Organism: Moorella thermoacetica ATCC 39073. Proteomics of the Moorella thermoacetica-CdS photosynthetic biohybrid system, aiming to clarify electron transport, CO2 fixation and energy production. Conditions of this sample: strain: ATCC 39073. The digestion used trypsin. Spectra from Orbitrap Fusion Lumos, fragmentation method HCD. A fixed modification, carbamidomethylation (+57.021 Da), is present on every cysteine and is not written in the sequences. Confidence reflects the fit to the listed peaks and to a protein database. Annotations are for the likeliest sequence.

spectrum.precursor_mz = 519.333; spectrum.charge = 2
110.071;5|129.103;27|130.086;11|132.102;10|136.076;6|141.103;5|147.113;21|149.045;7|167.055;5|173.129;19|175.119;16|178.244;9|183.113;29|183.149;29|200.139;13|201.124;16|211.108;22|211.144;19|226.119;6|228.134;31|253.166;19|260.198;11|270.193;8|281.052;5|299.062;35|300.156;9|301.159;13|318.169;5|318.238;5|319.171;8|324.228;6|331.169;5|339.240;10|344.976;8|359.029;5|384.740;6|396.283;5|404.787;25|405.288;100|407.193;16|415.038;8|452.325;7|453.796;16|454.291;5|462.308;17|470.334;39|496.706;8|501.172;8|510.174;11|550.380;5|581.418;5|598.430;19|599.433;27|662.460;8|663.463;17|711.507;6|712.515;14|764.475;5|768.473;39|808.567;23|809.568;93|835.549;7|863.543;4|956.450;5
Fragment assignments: no assignments
Best candidate: unknown
Measured neutral mass: 1036.651 Da